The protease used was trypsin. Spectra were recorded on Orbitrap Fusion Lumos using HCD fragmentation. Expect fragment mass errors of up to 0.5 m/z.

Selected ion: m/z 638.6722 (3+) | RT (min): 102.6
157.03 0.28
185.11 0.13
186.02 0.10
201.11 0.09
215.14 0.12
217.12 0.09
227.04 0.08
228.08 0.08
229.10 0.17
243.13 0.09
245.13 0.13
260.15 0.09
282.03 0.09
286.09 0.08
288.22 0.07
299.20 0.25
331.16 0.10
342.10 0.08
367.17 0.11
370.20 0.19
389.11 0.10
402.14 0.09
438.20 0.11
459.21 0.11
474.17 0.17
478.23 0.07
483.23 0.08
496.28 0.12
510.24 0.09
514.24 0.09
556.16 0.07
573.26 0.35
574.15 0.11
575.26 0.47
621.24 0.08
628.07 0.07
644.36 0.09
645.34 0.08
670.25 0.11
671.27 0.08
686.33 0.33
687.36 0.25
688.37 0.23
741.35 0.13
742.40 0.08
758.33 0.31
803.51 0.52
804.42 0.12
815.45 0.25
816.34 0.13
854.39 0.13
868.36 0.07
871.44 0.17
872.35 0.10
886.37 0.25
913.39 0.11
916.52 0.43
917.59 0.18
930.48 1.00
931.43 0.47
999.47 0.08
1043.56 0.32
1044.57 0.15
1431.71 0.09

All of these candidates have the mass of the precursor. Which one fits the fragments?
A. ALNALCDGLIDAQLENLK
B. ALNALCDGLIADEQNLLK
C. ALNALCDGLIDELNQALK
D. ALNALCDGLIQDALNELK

Option C. How many b and y ions match? 11 for A, 10 for B, 15 for C and 13 for D.

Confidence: almost certain
Assignments: 260.15 = y2 +LK, 331.16 = y3 +A, 459.21 = y4 +Q, 573.26 = y5 +N, 686.33 = y6 +L, 815.45 = y7 +E, 930.48 = y8 +D, 1043.56 = y9 +I, 1431.71 = y13, 185.11 = b2 +AL, 299.20 = b3 +N, 370.20 = b4 +A, 483.23 = b5 +L, 758.33 = b8 +CDG, 871.44 = b9 +L, 243.13 = y2-NH3, 556.16 = y5-NH3, 282.03 = b3-NH3, 741.35 = b8-NH3, 854.39 = b9-NH3, 157.03 = a2, 574.15 = y5 isotope, 742.40 = b8-NH3 isotope, 816.34 = y7 isotope, 872.35 = b9 isotope, 931.43 = y8 isotope, 1044.57 = y9 isotope